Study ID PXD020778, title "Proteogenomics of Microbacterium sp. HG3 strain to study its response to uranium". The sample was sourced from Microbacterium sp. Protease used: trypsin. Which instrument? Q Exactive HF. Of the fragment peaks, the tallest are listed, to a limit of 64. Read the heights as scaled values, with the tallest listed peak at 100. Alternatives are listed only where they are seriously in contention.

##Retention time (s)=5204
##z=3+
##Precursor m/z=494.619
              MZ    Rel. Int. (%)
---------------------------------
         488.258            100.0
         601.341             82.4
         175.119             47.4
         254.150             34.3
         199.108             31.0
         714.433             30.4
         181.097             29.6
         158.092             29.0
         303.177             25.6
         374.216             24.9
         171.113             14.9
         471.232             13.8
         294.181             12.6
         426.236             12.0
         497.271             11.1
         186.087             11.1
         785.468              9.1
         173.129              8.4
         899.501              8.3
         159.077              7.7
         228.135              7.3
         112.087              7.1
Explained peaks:
y1 +R	175.119
y3 +GA	303.177
y4 +A	374.216
y5 +N	488.258
y6 +I	601.341
y7 +L	714.433
y8 +A	785.468
y9 +N	899.501
b2 +AS	159.077
y1-NH3	158.092
y5-NH3	471.232
b3-H2O	254.150
int(PT-CO)	171.113
int(PT-H2O)	181.097
int(NA)	186.087
int(PT)	199.108
int(LN)	228.135
int(PTLN)	426.236
int(PTLNA)	497.271
imm. R-NH3	112.087
Call: ASLPTLNALINAGAR (99%)
Modifications: none; Explained intensity: 96%; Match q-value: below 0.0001